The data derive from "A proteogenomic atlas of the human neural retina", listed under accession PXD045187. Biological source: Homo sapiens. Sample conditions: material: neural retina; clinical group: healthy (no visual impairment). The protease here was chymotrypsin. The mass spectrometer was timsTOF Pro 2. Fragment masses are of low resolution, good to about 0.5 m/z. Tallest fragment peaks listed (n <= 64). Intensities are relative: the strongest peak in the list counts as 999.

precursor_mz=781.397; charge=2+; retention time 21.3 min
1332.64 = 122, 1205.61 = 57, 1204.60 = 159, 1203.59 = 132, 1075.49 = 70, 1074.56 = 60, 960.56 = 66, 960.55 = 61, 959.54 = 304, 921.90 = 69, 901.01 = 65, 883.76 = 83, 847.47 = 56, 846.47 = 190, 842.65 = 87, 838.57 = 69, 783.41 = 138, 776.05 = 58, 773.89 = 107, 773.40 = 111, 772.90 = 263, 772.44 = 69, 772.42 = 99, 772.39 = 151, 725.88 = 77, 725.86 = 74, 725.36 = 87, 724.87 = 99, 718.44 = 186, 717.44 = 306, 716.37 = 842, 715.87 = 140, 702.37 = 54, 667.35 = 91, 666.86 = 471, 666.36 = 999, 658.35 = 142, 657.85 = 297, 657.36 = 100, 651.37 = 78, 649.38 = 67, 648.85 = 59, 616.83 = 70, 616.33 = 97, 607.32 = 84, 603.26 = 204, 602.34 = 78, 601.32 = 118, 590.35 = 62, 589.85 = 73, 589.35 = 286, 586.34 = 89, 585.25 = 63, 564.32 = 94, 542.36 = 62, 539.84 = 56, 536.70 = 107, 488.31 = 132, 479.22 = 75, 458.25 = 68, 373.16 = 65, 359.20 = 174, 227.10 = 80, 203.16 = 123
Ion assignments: 589.35: y5+; 717.44: y6+ +K; 846.47: y7+ +E; 959.54: y8+ +L; 1203.59: y10+ +ED; 666.36: y11++ +Q; 359.20: b3+ +MVQ; 603.26: b5+ +ED; 716.37: b6+ +L; 651.37: b11++; 657.36: y11-H2O++; 585.25: b5-H2O+; 586.34: b5-NH3+; 203.16: a2+; 488.31: y4+ or b4+; 715.87: y12++ or b12++; 772.39: precursor-H2O++; 718.44: y6+ M+1; 847.47: y7+ M+1; 960.55: y8+ M+1
Possible identities:
* MVQEDLEKTRAEL - high, 99%
Formula: C65H112N18O24S
Matched intensity: 51%
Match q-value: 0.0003
Termini: one end was not made by the enzyme
Residues whose order the peaks leave open: M1-V2, E4-D5, T9-A11, E12-L13